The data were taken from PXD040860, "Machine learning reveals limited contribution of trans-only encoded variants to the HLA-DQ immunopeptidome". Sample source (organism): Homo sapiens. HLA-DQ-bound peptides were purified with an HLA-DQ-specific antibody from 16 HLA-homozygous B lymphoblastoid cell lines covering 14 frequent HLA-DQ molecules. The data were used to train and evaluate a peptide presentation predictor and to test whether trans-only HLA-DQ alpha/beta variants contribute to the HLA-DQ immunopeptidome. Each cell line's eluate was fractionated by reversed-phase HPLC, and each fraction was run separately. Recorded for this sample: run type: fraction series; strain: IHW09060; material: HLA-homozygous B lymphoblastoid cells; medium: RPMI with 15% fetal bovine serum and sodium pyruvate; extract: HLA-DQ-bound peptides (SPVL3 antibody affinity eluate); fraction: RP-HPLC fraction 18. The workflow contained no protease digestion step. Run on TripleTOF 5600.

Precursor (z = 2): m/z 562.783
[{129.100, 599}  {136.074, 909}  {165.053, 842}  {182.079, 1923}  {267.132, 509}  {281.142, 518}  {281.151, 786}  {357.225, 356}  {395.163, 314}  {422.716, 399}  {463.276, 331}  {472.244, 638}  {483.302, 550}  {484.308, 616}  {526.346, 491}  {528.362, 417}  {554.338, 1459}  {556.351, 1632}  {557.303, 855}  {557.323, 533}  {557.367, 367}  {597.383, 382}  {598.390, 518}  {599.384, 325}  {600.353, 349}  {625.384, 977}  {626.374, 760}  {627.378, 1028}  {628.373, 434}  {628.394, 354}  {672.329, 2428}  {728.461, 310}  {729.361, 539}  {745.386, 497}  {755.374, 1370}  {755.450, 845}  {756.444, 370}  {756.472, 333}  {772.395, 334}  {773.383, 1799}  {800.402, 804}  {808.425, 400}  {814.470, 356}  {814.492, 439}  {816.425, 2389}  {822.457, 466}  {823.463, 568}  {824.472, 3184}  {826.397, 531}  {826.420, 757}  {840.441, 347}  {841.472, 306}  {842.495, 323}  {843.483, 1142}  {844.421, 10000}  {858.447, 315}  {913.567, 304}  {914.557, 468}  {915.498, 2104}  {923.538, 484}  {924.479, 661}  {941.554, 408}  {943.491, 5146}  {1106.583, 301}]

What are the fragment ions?
182.079 -> y1, 281.151 -> y2, 357.225 -> b3, 557.303 -> b5, 672.329 -> b6, 773.383 -> b7, 844.421 -> b8, 422.716 -> b8(2+), 943.491 -> b9, 472.244 -> b9(2+), 755.374 -> b7-H2O, 826.397 -> b8-H2O, 745.386 -> a7, 816.425 -> a8, 915.498 -> a9, 136.074 -> immonium Y

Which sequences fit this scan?
SLRAEDTAVY, very strong, 99%

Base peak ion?
m/z 844.421 is due to b8, that is, the first 8 residues (SLRAEDTA), charge 1+.

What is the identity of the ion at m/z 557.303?
At m/z 557.303: b5, corresponding to the first 5 residues (SLRAE), charge 1+.

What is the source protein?
Immunoglobulin heavy variable 3-64D (IGHV3-64D, A0A0J9YX35), residues 104 to 113 (other genes whose proteins hold it: 14).